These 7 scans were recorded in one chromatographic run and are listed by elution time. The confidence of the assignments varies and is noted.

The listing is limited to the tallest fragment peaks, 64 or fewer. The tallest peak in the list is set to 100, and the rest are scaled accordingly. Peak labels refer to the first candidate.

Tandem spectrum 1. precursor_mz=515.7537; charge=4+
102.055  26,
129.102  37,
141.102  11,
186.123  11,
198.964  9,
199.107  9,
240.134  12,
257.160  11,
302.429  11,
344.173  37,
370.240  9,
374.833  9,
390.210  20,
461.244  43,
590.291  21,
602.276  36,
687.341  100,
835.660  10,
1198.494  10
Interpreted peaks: 390.210: y3; 461.244: y4; 590.291: y5; 687.341: y6; 344.173: y6^2; 257.160: b2; 602.276: b5; 240.134: b2-NH3; 102.055: immonium E
Candidates:
1. K[+57.0215]ATEDEGSEQKIPEATNR (0.25)
2. [+57.0215]-KATEDEGSEQKIPEATNR (0.10)
Neutral mass: 2058.986 Da

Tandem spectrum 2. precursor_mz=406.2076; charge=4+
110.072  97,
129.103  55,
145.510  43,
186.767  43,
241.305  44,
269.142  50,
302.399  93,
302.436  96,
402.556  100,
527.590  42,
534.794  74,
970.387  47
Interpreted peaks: nothing assigned
Candidates:
1. KMTVTDQVNC[+57.0215]PKLS with an M+1 precursor (0.40)
Neutral mass: 1620.801 Da (M+1 peak)

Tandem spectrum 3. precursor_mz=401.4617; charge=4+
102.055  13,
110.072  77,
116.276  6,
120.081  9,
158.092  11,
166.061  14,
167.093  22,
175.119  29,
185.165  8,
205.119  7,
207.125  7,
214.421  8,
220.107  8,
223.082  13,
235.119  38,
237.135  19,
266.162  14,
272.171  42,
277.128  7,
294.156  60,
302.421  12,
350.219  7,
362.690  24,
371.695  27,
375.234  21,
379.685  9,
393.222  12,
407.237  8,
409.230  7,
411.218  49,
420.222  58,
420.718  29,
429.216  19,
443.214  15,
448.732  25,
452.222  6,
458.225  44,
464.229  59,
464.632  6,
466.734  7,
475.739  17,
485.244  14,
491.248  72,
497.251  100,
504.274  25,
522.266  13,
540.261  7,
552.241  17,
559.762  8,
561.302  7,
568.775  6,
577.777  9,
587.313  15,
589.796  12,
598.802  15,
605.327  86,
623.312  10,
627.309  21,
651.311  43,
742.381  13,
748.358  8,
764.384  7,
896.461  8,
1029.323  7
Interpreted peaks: 175.119: y1; 375.234: y3; 504.274: y4; 605.327: y5; 742.381: y6; 371.695: y6^2; 420.222: y7^2; 577.777: y9^2; 627.309: y10^2; 464.229: y11^3; 497.251: y12^3; 350.219: b3; 764.384: b6; 158.092: y1-NH3; 587.313: y5-H2O; 362.690: y6-H2O^2; 411.218: y7-H2O^2; 568.775: y9-H2O^2; 185.165: a2; 207.125: int(PH-CO); 235.119: int(PH); 237.135: int(VH); 552.241: int(HVEE[+57.0215]); 102.055: immonium E; 110.072: immonium H
Candidates:
1. LVHVEE[+57.0215]PHTETVR (0.45)
2. LVHVE[+57.0215]EPHTETVR (0.20)
Neutral mass: 1601.818 Da

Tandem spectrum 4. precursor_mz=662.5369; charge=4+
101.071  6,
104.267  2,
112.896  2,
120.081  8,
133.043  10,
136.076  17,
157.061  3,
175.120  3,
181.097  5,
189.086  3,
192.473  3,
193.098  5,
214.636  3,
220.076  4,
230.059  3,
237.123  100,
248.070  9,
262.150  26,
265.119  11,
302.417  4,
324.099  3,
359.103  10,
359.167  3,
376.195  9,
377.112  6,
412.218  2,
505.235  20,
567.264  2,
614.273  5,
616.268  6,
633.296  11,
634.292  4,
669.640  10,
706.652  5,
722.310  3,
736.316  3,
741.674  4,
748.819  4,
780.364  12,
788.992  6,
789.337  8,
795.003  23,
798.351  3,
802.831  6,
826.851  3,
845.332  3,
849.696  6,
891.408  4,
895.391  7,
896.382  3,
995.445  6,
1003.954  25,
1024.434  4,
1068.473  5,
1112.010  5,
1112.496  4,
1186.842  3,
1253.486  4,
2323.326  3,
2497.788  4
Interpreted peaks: 175.120: y1; 376.195: y3; 505.235: y4; 633.296: y5; 780.364: y6; 895.391: y7; 1024.434: y8; 1253.486: y10; 748.819: y12^2; 798.351: y13^2; 1003.954: y16^2; 669.640: y16^3; 1068.473: y17^2; 1112.010: y18^2; 741.674: y18^3; 795.003: y19^3; 265.119: b2; 359.167: y3-NH3; 616.268: y5-NH3; 789.337: y13-H2O^2; 995.445: y16-NH3^2; 237.123: a2; 220.076: int(C[+57.0215]S-CO); 230.059: int(C[+57.0215]S-H2O); 248.070: int(C[+57.0215]S); 324.099: int(YC[+57.0215]); 359.103: int(C[+57.0215]SE-H2O); 377.112: int(C[+57.0215]SE); 412.218: int(PEK[+57.0215]); 101.071: immonium Q; 120.081: immonium F; 133.043: immonium C(cam); 136.076: immonium Y
Candidates:
1. TYC[+57.0215]SEPEK[+57.0215]VDKDNEDFQESNR (0.65)
2. TYC[+57.0215]SEPE[+57.0215]KVDKDNEDFQESNR (0.05)
Neutral mass: 2646.118 Da

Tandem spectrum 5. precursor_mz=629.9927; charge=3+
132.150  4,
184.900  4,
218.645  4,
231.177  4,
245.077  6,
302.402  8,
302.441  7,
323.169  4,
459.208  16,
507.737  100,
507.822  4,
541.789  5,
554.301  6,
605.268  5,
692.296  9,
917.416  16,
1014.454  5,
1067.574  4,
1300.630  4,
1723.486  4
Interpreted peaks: nothing assigned
Candidates: not identified
Neutral mass: 1886.956 Da

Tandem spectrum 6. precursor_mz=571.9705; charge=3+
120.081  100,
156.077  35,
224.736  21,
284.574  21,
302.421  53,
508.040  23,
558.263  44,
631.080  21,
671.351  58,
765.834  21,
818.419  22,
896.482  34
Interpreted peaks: 156.077: y1; 896.482: y8; 558.263: b5; 671.351: b6; 818.419: b7; 120.081: immonium F
Candidates:
1. RDTANLFPQTSLTLH (0.90)
Theoretical neutral mass: 1712.8846 Da
Error: +3.0 ppm
Organism: Homo sapiens
Neutral mass: 1712.890 Da
Specificity: one end was not made by the enzyme
Order not fixed by the main ion series: R1-N5, P8-L14

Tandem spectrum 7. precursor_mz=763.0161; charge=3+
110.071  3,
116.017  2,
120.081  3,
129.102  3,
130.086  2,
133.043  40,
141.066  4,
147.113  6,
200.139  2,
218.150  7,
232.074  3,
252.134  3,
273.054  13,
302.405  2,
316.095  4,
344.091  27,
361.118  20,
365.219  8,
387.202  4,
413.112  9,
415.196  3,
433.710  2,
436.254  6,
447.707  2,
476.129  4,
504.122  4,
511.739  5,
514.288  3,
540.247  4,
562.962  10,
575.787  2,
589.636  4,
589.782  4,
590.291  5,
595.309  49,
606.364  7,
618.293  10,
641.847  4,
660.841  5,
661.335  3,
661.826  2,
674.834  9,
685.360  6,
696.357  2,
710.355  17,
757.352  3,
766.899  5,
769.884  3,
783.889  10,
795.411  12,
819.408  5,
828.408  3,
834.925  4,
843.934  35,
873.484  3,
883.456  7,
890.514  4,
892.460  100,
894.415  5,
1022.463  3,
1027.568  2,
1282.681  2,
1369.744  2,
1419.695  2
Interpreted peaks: 147.113: y1; 218.150: y2; 365.219: y3; 436.254: y4; 606.364: y6; 890.514: y9; 1027.568: y10; 514.288: y10^2; 1282.681: y13; 641.847: y13^2; 1369.744: y14; 685.360: y14^2; 766.899: y15^2; 795.411: y16^2; 843.934: y17^2; 892.460: y18^2; 273.054: b2; 344.091: b3; 504.122: b4; 129.102: y1-H2O; 130.086: y1-NH3; 200.139: y2-H2O; 873.484: y9-NH3; 834.925: y17-H2O^2; 883.456: y18-H2O^2; 116.017: a1; 316.095: a3; 476.129: a4; 232.074: int(AC[+57.0215]); 252.134: int(PPG); 361.118: int(EAC[+57.0215]); 415.196: int(PPGY); 110.071: immonium H; 120.081: immonium F; 133.043: immonium C(cam)
Candidates:
1. C[+39.9949]EAC[+57.0215]PPGYSGPTHQGVGLAFAK (0.75)
Neutral mass: 2286.026 Da

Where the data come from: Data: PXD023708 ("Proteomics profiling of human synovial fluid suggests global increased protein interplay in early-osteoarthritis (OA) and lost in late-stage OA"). The sample was prepared from Homo sapiens. Conditions of this sample: material: synovial fluid. Protease used: trypsin. Spectra were recorded on Q Exactive HF-X using HCD fragmentation.